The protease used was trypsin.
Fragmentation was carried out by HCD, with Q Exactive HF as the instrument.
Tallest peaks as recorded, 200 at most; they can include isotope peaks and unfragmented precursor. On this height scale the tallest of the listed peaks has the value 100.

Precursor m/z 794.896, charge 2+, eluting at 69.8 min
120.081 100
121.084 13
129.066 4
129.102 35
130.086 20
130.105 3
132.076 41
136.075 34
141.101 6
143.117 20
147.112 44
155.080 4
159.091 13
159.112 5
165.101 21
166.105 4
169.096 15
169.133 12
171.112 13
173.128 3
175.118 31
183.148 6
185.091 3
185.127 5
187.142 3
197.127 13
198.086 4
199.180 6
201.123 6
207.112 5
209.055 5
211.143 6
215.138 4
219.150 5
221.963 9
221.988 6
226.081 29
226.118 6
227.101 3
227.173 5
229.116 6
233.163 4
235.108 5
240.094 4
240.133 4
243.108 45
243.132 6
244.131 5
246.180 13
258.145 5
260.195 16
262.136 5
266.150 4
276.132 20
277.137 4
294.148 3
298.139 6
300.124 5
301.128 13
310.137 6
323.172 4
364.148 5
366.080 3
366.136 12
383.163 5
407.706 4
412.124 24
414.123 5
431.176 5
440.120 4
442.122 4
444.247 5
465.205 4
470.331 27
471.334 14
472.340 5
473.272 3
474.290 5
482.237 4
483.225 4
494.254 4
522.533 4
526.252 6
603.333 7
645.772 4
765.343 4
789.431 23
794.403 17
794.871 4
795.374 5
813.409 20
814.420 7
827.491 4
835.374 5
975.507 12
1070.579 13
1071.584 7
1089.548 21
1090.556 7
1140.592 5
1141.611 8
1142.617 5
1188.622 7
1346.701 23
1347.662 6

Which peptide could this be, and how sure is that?
NQGTVNWSVEDIVK (0.99)

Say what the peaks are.
ion	m/z
y1-H2O	129.102
y1-NH3	130.086
y1-H2O isotope	130.105
y1	147.112
immonium W	159.091
b2-NH3	226.081
int GTV-H2O	240.133
b2	243.108
y2	246.180
int GTV	258.145
b4-H2O	383.163
int SVED	431.176
y4	474.290
b5-H2O	482.237
y5	603.333
y7	789.431
y8	975.507
y9	1089.548
y9 isotope	1090.556
y10	1188.622